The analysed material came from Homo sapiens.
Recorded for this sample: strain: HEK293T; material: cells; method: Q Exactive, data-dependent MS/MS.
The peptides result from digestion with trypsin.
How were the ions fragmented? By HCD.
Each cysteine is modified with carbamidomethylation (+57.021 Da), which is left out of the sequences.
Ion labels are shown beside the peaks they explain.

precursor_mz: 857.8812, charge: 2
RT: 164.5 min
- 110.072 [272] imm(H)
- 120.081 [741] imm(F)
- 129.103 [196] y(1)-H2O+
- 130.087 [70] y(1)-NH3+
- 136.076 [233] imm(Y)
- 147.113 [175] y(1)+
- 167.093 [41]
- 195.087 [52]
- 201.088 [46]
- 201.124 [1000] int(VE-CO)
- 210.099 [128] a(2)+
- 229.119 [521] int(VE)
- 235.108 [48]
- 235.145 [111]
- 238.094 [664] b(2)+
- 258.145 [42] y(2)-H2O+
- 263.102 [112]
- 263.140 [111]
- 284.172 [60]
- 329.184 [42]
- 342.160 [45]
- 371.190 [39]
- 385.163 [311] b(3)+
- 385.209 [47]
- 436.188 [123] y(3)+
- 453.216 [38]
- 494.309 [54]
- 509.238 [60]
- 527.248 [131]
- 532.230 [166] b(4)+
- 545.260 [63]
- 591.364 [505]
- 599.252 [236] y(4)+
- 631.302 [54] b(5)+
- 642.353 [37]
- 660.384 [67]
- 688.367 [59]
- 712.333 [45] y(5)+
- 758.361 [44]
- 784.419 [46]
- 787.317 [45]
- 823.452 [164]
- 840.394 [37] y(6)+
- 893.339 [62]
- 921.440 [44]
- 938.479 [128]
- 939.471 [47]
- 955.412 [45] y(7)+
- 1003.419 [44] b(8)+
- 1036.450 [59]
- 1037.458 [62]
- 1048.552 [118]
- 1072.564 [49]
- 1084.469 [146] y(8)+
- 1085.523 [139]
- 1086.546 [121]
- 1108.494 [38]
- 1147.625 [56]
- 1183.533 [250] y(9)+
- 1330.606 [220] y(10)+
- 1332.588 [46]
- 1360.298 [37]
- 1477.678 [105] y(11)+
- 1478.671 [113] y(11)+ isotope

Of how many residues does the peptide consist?
The peptide is 13 residues long.

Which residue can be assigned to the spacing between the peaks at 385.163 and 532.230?
A difference of 147.067 is observed; it matches phenylalanine (F), residue mass 147.068.

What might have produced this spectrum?
(+43.01)-GHFFVEDQIYCEK (99%)

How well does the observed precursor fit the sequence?
The m/z should be 857.8801 in theory, so the error is +1.2 ppm.

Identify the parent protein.
PDZ and LIM domain protein 1 (PDLIM1, O00151), residues 297 to 309.

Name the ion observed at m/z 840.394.
The peak at m/z 840.394 is the ion y(6)+, which here means the last 6 residues (QIYCEK), charge 1+.